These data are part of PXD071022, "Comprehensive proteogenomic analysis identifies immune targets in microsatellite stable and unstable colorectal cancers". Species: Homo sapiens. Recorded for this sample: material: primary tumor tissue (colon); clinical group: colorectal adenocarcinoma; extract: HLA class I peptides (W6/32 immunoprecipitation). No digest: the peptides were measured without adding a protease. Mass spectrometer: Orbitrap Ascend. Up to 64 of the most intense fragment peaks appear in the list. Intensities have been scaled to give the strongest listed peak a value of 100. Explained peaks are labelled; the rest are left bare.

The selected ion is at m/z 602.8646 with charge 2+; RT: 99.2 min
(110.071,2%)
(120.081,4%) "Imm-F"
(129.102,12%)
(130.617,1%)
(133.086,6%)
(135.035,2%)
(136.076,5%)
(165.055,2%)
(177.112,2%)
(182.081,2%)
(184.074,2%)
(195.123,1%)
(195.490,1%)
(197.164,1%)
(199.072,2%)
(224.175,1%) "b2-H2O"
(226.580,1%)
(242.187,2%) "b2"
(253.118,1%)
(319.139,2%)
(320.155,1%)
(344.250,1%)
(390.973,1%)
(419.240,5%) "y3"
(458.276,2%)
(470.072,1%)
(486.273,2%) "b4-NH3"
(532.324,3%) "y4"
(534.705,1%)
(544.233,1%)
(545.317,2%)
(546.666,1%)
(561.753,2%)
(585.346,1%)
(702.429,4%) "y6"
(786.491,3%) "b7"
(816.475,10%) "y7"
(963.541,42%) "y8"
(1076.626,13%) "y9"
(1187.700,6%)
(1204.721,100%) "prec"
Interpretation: KIFNVAIPRF
Confidence in the match: near certain, 99%
Other contenders: n/a
Modifications: none | Chemical formula: C59H93N15O12 | Error: +1.5 ppm | Intensity explained: 74% | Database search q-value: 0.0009 | Source protein: F-box only protein 3 (FBXO3, Q9UK99) | Position in protein: 390-399 | Taxon: Homo sapiens | Stretches of unproven order: V5-A6, P8-F10